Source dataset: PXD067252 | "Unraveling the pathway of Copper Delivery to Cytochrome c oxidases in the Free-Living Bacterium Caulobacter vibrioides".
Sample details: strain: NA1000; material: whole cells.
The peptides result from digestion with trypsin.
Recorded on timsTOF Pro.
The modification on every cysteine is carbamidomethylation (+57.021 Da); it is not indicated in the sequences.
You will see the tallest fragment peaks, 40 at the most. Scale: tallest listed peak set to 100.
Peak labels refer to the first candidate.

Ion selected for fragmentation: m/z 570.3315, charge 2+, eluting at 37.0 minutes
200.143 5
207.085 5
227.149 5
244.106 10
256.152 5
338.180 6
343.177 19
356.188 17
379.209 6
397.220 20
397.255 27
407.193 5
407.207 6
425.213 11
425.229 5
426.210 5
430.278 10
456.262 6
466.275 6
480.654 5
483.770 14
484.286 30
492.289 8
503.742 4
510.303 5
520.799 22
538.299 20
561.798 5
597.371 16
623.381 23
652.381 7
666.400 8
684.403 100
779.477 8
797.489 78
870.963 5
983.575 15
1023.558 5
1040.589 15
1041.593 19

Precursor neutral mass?
From (m/z − 1.00728) × 2 we get 1138.648 Da.

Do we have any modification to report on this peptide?
No modifications to list.

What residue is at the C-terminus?
Lysine, i.e. K.

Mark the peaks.
397.255 y3, 484.286 y4, 597.371 y5, 684.403 y6, 797.489 y7, 983.575 y8, 492.289 y8++, 1040.589 y9, 520.799 y9++, 343.177 b3, 456.262 b4, 466.275 y4-H2O, 666.400 y6-H2O, 779.477 y7-H2O, 483.770 y8-NH3++, 1023.558 y9-NH3, 244.106 int(GW), 338.180 int(LSH), 425.213 int(SLSH), 1041.593 y9 iso1

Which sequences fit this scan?
* VGWLSLSHLK (prob. 99%)

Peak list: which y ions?
y3, y4, y5, y6, y7, y8 and y9.

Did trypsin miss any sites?
No.

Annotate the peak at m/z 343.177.
That's b3 at m/z 343.177, in other words the first 3 residues (VGW), charge 1+.